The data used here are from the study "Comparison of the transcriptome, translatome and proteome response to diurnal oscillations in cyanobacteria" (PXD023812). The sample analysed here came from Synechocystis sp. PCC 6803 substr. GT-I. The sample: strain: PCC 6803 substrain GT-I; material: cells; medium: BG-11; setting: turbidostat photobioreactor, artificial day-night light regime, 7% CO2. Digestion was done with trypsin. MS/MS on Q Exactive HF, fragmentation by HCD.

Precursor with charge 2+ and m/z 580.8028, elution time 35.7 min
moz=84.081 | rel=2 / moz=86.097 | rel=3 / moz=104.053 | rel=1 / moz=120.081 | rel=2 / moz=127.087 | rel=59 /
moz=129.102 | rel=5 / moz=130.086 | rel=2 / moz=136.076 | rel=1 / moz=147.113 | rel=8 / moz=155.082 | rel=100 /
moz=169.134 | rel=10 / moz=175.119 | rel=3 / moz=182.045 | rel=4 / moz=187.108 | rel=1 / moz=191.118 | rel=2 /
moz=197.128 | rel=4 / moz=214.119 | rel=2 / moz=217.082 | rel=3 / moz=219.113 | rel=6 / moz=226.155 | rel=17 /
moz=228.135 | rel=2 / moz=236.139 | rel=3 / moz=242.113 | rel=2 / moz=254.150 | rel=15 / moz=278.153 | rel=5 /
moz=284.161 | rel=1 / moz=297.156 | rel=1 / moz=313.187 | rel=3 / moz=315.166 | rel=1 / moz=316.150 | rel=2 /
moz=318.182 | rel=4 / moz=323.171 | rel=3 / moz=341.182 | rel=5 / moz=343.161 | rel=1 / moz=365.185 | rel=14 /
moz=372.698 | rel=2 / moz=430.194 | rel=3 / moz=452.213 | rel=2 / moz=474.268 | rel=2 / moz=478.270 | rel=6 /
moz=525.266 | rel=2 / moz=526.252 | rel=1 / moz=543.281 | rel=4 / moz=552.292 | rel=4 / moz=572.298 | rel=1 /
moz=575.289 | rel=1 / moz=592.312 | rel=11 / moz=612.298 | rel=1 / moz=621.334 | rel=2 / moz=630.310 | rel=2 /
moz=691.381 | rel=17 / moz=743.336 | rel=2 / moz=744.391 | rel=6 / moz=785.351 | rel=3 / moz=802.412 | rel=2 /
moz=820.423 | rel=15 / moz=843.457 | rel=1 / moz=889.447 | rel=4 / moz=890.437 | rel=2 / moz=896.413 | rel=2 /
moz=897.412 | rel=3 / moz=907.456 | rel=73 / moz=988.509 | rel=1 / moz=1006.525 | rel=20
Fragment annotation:
155.082  b2
907.456  y8
127.087  a2
1006.525  y9
226.155  a3
691.381  y6
820.423  y7
254.150  b3
365.185  y3
592.312  y5
169.134  internal-PV-CO
147.113  y1
478.270  y4
341.182  b4
129.102  y1-H2O
278.153  y2
889.447  y8-H2O
552.292  y10²⁺
197.128  internal-PV
323.171  b4-H2O
236.139  b3-H2O
217.082  internal-SE
430.194  internal-SEVN
86.097  L/I immonium
313.187  a4
130.086  y1-NH3
452.213  b5-H2O
890.437  y8-NH3
228.135  internal-NL
316.150  internal-VSE
84.081  K-NH3 immonium
802.412  y7-H2O
214.119  internal-VN
988.509  y9-H2O
297.156  internal-NLS-H2O
343.161  internal-EVN
284.161  internal-PVS
187.108  internal-VS
315.166  internal-NLS
575.289  y5-NH3
104.053  M immonium
Proposed peptide: GPVSEVNLSMK 99%
Intensity explained: 88% | Cleavages seen: 10 of 10 | Species: Synechocystis sp. | Measured neutral mass: 1159.591 Da | Residues whose order the peaks leave open: none